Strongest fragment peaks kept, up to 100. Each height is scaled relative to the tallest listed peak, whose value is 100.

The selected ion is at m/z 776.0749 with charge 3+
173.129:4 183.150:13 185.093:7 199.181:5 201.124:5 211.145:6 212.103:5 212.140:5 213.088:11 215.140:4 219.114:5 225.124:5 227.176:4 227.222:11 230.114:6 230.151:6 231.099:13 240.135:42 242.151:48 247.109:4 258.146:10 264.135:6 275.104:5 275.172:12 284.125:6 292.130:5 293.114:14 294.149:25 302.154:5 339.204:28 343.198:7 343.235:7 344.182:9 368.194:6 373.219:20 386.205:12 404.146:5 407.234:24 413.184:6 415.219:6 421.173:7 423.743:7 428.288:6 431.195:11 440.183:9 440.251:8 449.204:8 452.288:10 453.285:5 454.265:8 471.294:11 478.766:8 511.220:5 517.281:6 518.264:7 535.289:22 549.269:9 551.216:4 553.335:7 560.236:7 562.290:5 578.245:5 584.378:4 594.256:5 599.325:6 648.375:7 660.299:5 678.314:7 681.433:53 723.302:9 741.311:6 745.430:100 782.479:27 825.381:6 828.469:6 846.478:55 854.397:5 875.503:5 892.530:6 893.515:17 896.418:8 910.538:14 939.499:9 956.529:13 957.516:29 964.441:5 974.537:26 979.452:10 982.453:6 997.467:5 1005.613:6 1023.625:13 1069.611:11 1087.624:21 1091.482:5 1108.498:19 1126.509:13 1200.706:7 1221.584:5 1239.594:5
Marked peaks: 294.15 y2 +M(+15.99)K; 407.23 y3 +L; 535.29 y4 +Q; 648.38 y5 +I; 745.43 y6 +P; 373.22 y6²⁺; 846.48 y7 +T; 423.74 y7²⁺; 974.54 y8 +Q; 1087.62 y9 +L; 1200.71 y10 +I; 258.15 b3 +GSL; 386.21 b4 +Q; 549.27 b5 +Y; 678.31 b6 +E; 825.38 b7 +F; 896.42 b8 +A; 997.47 b9 +T; 1126.51 b10 +E; 1239.59 b11 +I; 343.24 y3-CH4SO; 471.29 y4-CH4SO; 517.28 y4-H2O; 518.26 y4-NH3; 584.38 y5-CH4SO; 681.43 y6-CH4SO; 782.48 y7-CH4SO; 828.47 y7-H2O; 910.54 y8-CH4SO; 956.53 y8-H2O; 957.52 y8-NH3; 478.77 y8-H2O²⁺; 1023.63 y9-CH4SO; 1069.61 y9-H2O; 240.14 b3-H2O; 368.19 b4-H2O; 660.30 b6-H2O; 979.45 b9-H2O; 1108.50 b10-H2O; 1221.58 b11-H2O; 230.15 a3; 173.13 internal SL-CO; 183.15 internal PI-CO; 199.18 internal IL-CO; 201.12 internal SL; 211.15 internal PI; 212.10 internal QT-H2O; 213.09 internal TE-H2O; 219.11 internal FA; 227.18 internal IL; 230.11 internal QT; 231.10 internal TE; 242.15 internal LQ; 264.14 internal QY-CO; 275.10 internal YE-H2O; 292.13 internal QY; 293.11 internal YE; 339.20 internal PIQ; 343.20 internal LQT; 344.18 internal TEI; 415.22 internal ATEI; 421.17 internal QYE; 440.18 internal YEF; 440.25 internal LQTP; 449.20 internal EFAT; 452.29 internal PIQL; 511.22 internal YEFA; 599.33 internal PIQLM(+15.99)
Sequences that fit:
- GSLQYEFATEILQTPIQLM(+15.99)K, about even, 50%
- GSLQYEFATEILQTPLQLM(+15.99)K, about even, 50%
These differ only by I and L, which have the same mass.
Precursor neutral mass: 2325.203 Da

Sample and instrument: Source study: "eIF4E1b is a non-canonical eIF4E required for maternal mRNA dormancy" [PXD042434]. Sample origin: Danio rerio. The digest was prepared with trypsin. The peptide ions were fragmented by HCD.